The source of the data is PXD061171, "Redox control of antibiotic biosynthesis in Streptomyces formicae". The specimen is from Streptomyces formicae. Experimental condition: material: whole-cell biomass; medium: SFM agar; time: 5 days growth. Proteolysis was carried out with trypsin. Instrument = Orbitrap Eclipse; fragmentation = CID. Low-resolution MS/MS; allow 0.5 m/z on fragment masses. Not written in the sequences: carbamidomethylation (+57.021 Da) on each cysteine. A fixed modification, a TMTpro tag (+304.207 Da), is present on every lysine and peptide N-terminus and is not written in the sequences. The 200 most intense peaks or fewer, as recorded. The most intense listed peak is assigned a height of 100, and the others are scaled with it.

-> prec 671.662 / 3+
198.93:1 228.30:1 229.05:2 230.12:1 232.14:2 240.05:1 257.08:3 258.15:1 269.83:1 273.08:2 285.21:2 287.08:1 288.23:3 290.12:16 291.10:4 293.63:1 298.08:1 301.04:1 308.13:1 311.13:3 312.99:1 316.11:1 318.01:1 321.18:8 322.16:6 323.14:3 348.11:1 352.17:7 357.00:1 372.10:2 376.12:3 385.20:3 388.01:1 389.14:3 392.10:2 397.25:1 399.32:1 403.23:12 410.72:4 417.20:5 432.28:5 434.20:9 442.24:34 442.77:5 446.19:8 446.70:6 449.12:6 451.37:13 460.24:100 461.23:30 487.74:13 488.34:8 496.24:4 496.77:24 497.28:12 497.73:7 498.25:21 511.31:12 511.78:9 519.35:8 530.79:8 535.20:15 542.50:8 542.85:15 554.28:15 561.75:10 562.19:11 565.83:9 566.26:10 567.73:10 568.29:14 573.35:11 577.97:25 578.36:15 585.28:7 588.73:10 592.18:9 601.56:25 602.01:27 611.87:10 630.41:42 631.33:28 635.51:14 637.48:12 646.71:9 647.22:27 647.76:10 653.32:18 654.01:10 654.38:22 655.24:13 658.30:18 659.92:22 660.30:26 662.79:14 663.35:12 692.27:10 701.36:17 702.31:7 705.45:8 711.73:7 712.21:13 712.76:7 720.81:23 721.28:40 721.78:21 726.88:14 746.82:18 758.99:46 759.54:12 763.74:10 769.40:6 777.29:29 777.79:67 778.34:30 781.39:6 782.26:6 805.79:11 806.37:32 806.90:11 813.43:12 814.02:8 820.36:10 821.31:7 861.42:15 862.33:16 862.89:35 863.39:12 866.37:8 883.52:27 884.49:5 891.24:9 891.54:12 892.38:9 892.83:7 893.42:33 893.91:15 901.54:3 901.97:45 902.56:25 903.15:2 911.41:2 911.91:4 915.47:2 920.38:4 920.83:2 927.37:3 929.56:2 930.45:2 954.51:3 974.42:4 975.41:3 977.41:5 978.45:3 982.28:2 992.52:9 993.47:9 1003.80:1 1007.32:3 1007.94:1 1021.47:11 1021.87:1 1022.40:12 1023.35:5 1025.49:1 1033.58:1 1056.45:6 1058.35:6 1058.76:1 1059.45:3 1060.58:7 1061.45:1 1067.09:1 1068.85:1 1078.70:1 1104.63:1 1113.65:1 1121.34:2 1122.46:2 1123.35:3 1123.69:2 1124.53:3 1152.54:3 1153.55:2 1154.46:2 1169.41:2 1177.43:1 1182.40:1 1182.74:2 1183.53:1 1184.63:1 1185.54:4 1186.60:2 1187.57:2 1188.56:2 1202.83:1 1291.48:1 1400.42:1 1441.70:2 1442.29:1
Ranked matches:
1. ELGTDATCCAGIGLDR (confidence 99%)
Intensity explained: 30%
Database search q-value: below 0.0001
Protein: Archaeal seryl-tRNA synthetase-related sequence (KY5_4562, A0A291QCR6)
Organism: Streptomyces formicae
Precursor neutral mass: 2011.964 Da
Fragment assignments:
mz,ion
460.24,y(4)
777.79,b(12)++
630.41,y(6)
721.28,b(11)++
862.89,b(14)++
442.24,y(4)-H2O
806.37,b(13)++
461.23,y(4) iso1
701.36,y(7)
290.12,y(2)
861.42,y(8)
891.54,b(6)
403.23,y(3)
511.31,y(9)++
573.35,y(5)
1021.47,y(9)
820.36,b(5)
561.75,y(10)++
692.27,b(10)++
992.52,b(7)
434.20,b(1)
892.38,b(6) iso1
705.45,b(4) or y(13)++
519.35,a(2)
702.31,y(7) iso1
821.31,b(5) iso1
385.20,y(3)-H2O
1152.54,b(8)
1153.55,b(8) iso1